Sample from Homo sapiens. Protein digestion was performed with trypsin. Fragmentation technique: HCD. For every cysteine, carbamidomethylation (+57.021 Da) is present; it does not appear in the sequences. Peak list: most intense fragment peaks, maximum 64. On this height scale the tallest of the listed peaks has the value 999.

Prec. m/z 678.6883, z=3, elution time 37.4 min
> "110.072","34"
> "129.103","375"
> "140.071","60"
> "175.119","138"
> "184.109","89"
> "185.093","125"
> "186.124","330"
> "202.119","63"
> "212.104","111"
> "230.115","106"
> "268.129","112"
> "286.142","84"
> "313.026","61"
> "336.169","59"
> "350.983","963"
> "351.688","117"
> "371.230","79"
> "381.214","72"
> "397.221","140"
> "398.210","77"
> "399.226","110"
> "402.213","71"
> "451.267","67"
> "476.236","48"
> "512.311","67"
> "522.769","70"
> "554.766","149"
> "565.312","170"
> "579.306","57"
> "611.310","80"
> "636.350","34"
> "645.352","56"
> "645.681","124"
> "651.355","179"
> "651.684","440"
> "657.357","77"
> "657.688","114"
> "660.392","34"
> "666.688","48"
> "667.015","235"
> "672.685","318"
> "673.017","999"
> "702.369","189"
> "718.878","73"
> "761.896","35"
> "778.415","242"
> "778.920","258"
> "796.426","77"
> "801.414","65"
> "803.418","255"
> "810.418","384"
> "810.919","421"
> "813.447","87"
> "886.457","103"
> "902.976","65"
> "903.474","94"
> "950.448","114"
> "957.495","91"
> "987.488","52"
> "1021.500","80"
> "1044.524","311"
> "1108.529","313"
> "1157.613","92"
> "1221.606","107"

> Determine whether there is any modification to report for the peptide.
Yes, the peptide carries oxidation on M12.

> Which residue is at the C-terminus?
R = arginine.

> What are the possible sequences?
- QTGKPSTIISAM[Oxidation]THNYLR [almost certain]

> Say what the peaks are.
immonium H (110.072) | y1 (175.119) | int PS (185.093) | int GK (186.124) | a2 (202.119) | b2-H2O (212.104) | b2 (230.115) | int PST-H2O (268.129) | int PST (286.142) | y5 2+ (351.688) | b4-H2O (397.221) | b4-NH3 (398.210) | int PSTI (399.226) | y6 2+ (402.213) | y3 (451.267) | int PSTII (512.311) | y9-CH4SO 2+ (522.769) | y9 2+ (554.766) | y4 (565.312) | y10-CH4SO 2+ (579.306) | y10 2+ (611.310) | p-CH4SO 3+ (657.357) | p-CH4SO 3+ iso1 (657.688) | p-H2O 3+ (672.685) | p-NH3 3+ (673.017) | y5 (702.369) | y13 2+ (761.896) | y14-CH4SO 2+ (778.415) | y14-CH4SO 2+ iso1 (778.920) | b8-NH3 (796.426) | y14-H2O 2+ (801.414) | y6 (803.418) | y14 2+ (810.418) | y14 2+ iso1 (810.919) | b8 (813.447) | y7-CH4SO (886.457) | y16 2+ (902.976) | y16 2+ iso1 (903.474) | y7 (950.448) | y8-CH4SO (957.495) | y8 (1021.500) | y9-CH4SO (1044.524) | y9 (1108.529) | y10-CH4SO (1157.613) | y10 (1221.606)

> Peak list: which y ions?
y1, y3, y4, y5, y6, y7, y8, y9, y10, y13, y14 and y16.

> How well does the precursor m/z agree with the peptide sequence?
Theory gives m/z 678.6861; the error is then +3.3 ppm.

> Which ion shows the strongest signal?
Ion: p-NH3 3+. m/z: 673.017. Corresponds to the whole peptide after loss of ammonia.

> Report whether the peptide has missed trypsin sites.
No.